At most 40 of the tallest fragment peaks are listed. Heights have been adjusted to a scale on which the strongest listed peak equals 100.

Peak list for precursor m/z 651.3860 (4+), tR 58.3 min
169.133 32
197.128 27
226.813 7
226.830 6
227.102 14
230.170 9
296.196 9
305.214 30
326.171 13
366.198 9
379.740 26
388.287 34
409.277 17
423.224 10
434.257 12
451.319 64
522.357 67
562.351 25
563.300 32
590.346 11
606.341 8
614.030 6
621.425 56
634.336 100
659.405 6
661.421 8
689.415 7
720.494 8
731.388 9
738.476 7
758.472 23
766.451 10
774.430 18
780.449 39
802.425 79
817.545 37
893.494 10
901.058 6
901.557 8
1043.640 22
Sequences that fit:
- [TMTpro]-EEAPAPVEK[TMTpro]PEPVVAK[TMTpro] 99%
Mods: a TMTpro tag on the N-terminus, a TMTpro tag on K9 and a TMTpro tag on K16
Chemical formula: C100[13C]21H199N21[15N]6O34
Monoisotopic mass: 2601.5199 Da
Intensity explained: 86%
Cleavages seen: 12 of 15
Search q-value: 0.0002
Source protein: Translation initiation factor IF-2 (infB, Q6MMS6)
Position in protein: 170-185
Species: Bdellovibrio bacteriovorus
Precursor neutral mass: 2601.515 Da
Fragment assignments: 169.133 -> internal-PV-CO, 197.128 -> internal-PV, 227.102 -> internal-PE, 296.196 -> internal-PVV, 305.214 -> cleaved tag, 326.171 -> internal-PVE, 409.277 -> y5(2+), 423.224 -> internal-PEPV, 434.257 -> b1, 451.319 -> y1, 522.357 -> y2, 562.351 -> internal-EK[TMTpro], 563.300 -> b2, 606.341 -> a3, 621.425 -> y3, 634.336 -> b3, 659.405 -> internal-EK[TMTpro]P, 661.421 -> internal-VEK[TMTpro], 720.494 -> y4, 731.388 -> b4, 738.476 -> y8(2+), 758.472 -> internal-PVEK[TMTpro], 774.430 -> a5, 780.449 -> b9(2+), 802.425 -> b5, 817.545 -> y5, 893.494 -> b11(2+), 901.058 -> y11(2+), 901.557 -> y11(2+)+i, 1043.640 -> y7

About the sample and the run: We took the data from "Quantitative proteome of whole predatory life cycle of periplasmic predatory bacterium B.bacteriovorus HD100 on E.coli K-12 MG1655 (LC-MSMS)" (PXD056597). Sample from Bdellovibrio bacteriovorus HD100. Experimental condition: strain: HD100 and K-12 MG1655; material: cell pellet; genotype: wild type; medium: Ca/HEPES buffer. Protease: trypsin. MS/MS acquired on Orbitrap Fusion Lumos.